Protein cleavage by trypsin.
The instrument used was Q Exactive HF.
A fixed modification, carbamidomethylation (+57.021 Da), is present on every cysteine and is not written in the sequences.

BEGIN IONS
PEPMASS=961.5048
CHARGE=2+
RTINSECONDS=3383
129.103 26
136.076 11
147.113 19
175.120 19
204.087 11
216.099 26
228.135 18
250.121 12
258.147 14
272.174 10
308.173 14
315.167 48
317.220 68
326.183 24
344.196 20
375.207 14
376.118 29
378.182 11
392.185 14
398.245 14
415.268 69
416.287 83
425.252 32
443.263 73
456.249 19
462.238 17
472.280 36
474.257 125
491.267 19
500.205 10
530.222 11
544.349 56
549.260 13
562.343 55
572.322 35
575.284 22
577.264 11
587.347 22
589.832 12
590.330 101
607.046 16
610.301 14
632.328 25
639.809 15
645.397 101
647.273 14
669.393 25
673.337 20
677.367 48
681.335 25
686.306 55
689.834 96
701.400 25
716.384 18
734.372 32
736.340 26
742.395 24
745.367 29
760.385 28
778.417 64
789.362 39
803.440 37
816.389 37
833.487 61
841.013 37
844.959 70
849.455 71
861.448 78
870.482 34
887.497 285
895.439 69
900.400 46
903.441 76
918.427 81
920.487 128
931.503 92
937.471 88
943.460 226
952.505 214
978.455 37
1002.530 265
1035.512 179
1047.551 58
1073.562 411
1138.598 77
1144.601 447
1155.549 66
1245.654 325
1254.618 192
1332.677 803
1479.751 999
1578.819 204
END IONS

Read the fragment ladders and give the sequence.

From precursor m/z 961.5048 and charge 2+, the neutral mass comes to 1920.995 Da.

y series (read from the C-terminus; start 19.018, water plus a proton):
y1 147.113: +128.095 = K
y3 317.220: +170.107 = a gap (could be A + V, or G + L/I, in either order)
y4 416.287: +99.067 = V
y5 544.349: +128.062 = Q
y6 645.397: +101.048 = T
y8 887.497: +242.100 = a gap (could be N + Q, in either order)
y9 1002.530: +115.033 = D
y10 1073.562: +71.032 = A
y11 1144.601: +71.039 = A
y12 1245.654: +101.053 = T
y13 1332.677: +87.023 = S
y14 1479.751: +147.074 = F
y15 1578.819: +99.068 = V
Gap from the last y ion to MH+: 343.18 = residues not identified by this step

Here is the b series, read from the N-terminus and starting from a proton (1.007):
b? 344.196: +343.189 = residues not identified by this step
b? 443.263: +99.067 = V
b? 590.330: +147.067 = F
b? 677.367: +87.037 = S
b? 778.417: +101.050 = T
b? 849.455: +71.038 = A
b? 920.487: +71.032 = A
b? 1035.512: +115.025 = D

That gives [343.189 Da]VFSTAAD[242.100 Da]TQV[170.107 Da]K; these steps do not settle the rest.

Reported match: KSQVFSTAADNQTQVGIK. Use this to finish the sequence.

KSQ accounts for the 343.189 gap (calc. 343.186).
NQ accounts for the 242.100 gap (calc. 242.102).
GI accounts for the 170.107 gap (calc. 170.106).
Calculated mass 1920.991 Da; observed 1920.995 Da.

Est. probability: 0.99
Peak identities:
129.103	y1-18
147.113	y1
216.099	int(SQ)
228.135	int(QV)
315.167	int(SQV)
317.220	y3
326.183	b3-18
344.196	b3
375.207	int(QVF)
398.245	int(QVGI)
415.268	a4
416.287	y4
425.252	b4-18
443.263	b4
462.238	int(SQVF)
544.349	y5
572.322	b5-18
575.284	b11(2+)
590.330	b5
645.397	y6
677.367	b6
689.834	b13(2+)
778.417	b7
849.455	b8
870.482	y8-17
887.497	y8
920.487	b9
952.505	parent-18(2+)
1002.530	y9
1035.512	b10
1073.562	y10
1144.601	y11
1245.654	y12
1332.677	y13
1479.751	y14
1578.819	y15